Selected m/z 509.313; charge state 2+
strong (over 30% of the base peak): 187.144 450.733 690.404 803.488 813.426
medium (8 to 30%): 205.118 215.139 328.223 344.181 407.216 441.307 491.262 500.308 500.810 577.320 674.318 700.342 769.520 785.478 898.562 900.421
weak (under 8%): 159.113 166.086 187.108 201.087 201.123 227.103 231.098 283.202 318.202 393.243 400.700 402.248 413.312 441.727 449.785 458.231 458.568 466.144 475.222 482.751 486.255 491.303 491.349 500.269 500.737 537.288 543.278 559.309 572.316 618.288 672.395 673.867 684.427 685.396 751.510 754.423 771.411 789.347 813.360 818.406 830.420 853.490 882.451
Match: TLLIKTVET - secure, 99%
Mods: none
Elemental formula: C46H84N10O15
Monoisotopic mass: 1016.6118 Da
Source protein: Vimentin (VIM, P08670)
Location: 441-449
Marked peaks: 577.320 -> y5, 690.404 -> y6, 803.488 -> y7, 402.248 -> y7^2, 215.139 -> b2, 328.223 -> b3, 441.307 -> b4, 769.520 -> b7, 898.562 -> b8, 449.785 -> b8^2, 231.098 -> y2-18, 559.309 -> y5-18, 672.395 -> y6-18, 785.478 -> y7-18, 393.243 -> y7-18^2, 751.510 -> b7-18, 187.144 -> a2, 413.312 -> a4, 500.308 -> prec-18^2, 201.123 -> int(TV), 500.810 -> prec-18^2+i
Probably co-isolated: KLDADMPEV (2+), giving 344.181 -> y3, 475.222 -> y4, 543.278 -> b5, 674.318 -> b6

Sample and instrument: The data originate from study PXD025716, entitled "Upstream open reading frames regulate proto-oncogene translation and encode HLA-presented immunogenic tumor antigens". Sample from Homo sapiens. The sample: material: CD34-enriched hematopoietic progenitor cells from mobilized blood; clinical group: benign (no hematological malignancy); extract: HLA class I peptides (W6/32 immunoaffinity); method: nano-LC-MS/MS, Orbitrap Fusion Lumos, CID, positive. Proteolytic digestion was not part of the sample preparation. The fragments were produced by CID.